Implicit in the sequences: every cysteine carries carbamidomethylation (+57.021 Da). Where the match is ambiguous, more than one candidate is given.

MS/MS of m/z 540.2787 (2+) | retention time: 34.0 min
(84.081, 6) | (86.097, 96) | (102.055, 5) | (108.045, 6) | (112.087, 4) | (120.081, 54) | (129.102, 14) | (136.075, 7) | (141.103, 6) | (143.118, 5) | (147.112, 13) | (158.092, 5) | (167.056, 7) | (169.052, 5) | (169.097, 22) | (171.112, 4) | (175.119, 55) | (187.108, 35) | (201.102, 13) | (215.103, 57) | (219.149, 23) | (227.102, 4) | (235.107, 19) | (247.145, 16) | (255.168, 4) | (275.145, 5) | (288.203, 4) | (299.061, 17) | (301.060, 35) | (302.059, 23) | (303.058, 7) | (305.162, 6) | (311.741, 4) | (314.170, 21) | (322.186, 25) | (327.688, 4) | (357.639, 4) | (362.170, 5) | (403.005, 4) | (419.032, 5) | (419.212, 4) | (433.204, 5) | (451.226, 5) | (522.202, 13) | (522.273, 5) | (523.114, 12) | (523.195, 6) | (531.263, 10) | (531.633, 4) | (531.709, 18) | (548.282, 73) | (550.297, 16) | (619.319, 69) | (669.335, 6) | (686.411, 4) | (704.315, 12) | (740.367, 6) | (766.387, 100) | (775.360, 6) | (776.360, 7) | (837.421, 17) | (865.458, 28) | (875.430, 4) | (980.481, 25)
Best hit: VDVFAPEFR (confident)
Modified residues: none | Formula: C51H74N12O14 | Calculated monoisotopic mass: 1078.5447 Da | Explained intensity: 59% | Backbone bonds with an ion: 8 of 8
Labelled peaks:
- 102.055: immonium E
- 112.087: immonium R-NH3
- 120.081: immonium F
- 141.103: internal-AP-CO
- 158.092: y1-NH3
- 169.097: internal-AP
- 175.119: y1
- 187.108: a2
- 215.103: b2
- 219.149: internal-VF-CO
- 227.102: internal-PE
- 247.145: internal-VF
- 305.162: y2-NH3
- 314.170: b3
- 322.186: y2
- 362.170: internal-DVF
- 433.204: internal-DVFA
- 451.226: y3
- 548.282: y4
- 619.319: y5
- 740.367: b7-H2O
- 766.387: y6
- 865.458: y7
- 980.481: y8

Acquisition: Sample source (organism): Homo sapiens. The fragmentation method was HCD.